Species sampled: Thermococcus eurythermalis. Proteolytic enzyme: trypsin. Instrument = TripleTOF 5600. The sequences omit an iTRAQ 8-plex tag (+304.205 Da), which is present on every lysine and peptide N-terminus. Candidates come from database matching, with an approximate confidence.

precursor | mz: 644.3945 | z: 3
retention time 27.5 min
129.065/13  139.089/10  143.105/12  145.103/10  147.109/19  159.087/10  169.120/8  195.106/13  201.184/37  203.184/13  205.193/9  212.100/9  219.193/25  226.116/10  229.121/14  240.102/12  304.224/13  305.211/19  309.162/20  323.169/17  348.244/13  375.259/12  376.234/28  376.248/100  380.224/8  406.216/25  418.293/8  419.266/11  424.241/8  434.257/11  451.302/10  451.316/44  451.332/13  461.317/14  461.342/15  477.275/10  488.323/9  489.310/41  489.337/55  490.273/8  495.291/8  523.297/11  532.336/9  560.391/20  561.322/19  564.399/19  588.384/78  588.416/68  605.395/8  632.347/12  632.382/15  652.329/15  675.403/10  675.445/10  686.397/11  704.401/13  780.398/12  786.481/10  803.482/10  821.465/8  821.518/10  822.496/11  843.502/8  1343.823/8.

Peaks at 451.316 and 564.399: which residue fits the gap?
The gap equals 113.083 and corresponds to leucine or isoleucine (L/I), which has a residue mass of 113.084.

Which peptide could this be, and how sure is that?
AIVPPAGTVEQIK
Conf.: 99%

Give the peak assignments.
226.116: internal-PAG, 305.211: tag ion, 323.169: internal-PPAG, 348.244: a1, 376.248: b1, 451.316: y1, 461.342: a2, 489.337: b2, 523.297: internal-PPAGTV, 560.391: a3, 564.399: y2, 588.416: b3, 675.445: y3-NH3, 803.482: y4-H2O, 821.518: y4, 1343.823: y10

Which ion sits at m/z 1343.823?
m/z 1343.823 is labelled y10, which refers to the last 10 residues (PPAGTVEQIK), charge 1+.

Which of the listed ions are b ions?
b1, b2 and b3.

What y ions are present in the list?
y1, y2, y4 and y10.